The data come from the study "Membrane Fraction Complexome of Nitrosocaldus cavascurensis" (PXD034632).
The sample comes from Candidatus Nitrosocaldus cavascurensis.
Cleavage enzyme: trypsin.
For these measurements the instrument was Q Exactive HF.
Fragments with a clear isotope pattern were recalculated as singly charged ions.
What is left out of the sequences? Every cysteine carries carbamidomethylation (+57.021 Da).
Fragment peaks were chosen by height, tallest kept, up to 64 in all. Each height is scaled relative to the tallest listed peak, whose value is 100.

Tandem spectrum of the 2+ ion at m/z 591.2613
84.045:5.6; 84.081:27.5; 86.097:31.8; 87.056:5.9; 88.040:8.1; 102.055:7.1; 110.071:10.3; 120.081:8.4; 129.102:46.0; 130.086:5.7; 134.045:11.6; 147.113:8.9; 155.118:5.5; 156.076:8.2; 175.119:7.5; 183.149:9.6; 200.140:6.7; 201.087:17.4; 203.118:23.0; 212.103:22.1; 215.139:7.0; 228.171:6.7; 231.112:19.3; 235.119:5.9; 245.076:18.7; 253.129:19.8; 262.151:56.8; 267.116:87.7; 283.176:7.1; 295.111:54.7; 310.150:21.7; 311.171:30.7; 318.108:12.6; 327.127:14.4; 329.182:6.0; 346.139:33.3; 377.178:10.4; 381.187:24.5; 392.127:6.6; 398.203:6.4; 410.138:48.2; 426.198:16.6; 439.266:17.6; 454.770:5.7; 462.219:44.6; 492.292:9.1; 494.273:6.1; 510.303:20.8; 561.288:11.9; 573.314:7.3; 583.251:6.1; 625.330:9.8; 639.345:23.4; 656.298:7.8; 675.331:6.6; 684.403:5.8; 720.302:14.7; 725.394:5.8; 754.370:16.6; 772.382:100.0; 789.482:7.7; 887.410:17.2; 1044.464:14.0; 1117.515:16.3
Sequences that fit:
1) M[Oxidation]FDPNVKAED (confident, 99%)
PTMs: oxidation on M1
Calculated mass: 1180.5070 Da
Error: +0.9 ppm
Backbone bonds with an ion: 6 of 9
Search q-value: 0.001
Protein: YNCE-like beta-propeller domain-containing protein (NCAV_0415, A0A2K5APS5)
Location: 435-444
Organism: Candidatus Nitrosocaldus
Termini: one end was not made by the enzyme
Residues the ladder does not order: M1-F2, K7-E9
Fragment annotation: y7 (772.382) | a2 (267.116) | b2 (295.111) | b3 (410.138) | y4 (462.219) | b3-64 (346.139) | int. PNV (311.171) | imm. K-17 (84.081) | int. PNVKAE (639.345) | int. PNVKA (510.303) | b2-64 (231.112) | y2-18 (245.076) | int. PNVK (439.266) | y8 (887.410) | int. DPNV (426.198) | y7-18 (754.370) | b6 (720.302) | int. DPN (327.127) | y5 (561.288) | y1 (134.045) | imm. F (120.081) | imm. D (88.040) | b6-64 (656.298) | imm. E (102.055) | b3-18 (392.127) | y6 (675.331) | int. KAE (329.182) | imm. N (87.056) | imm. E-18 (84.045)